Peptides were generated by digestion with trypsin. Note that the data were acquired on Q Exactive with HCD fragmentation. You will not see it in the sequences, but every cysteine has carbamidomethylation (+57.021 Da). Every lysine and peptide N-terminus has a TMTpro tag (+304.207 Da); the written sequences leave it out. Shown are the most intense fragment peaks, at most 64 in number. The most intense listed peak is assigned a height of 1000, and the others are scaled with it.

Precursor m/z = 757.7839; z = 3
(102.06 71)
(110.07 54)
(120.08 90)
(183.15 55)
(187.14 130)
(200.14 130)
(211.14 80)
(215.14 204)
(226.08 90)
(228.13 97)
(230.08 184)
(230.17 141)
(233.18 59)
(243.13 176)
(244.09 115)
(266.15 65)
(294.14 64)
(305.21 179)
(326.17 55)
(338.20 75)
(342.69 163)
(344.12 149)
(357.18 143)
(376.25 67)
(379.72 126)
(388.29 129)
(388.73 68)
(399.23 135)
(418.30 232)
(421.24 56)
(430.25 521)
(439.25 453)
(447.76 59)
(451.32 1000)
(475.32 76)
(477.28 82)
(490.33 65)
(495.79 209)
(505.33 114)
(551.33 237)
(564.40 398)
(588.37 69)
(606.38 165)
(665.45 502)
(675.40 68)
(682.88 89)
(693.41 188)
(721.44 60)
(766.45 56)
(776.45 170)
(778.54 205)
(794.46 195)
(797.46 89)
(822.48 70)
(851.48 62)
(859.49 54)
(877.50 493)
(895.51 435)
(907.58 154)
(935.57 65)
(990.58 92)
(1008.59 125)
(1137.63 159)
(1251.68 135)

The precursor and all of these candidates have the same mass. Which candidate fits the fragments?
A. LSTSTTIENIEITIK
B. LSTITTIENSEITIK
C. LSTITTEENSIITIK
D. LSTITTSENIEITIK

A
Matched b and y ions per candidate: 14 for A, 8 for B, 7 for C and 11 for D.

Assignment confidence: very strong, 99%
Labelled peaks:
Imm-E 102.06
internal-TI-CO 187.14
internal-NI-CO 200.14
internal-TI 215.14
internal-EN-H2O 226.08
internal-NI 228.13
internal-IE 243.13
internal-EN 244.09
intact tag 305.21
internal-IEN 357.18
b_1 418.30
y_1 451.32
b_2 505.33
y_2 564.40
b_3-H2O 588.37
b_3 606.38
y_3 665.45
b_4-H2O 675.40
b_4 693.41
b_5-H2O 776.45
y_4 778.54
b_5 794.46
b_6-H2O 877.50
b_6 895.51
y_5 907.58
b_7-H2O 990.58
b_7 1008.59
b_8 1137.63
b_9 1251.68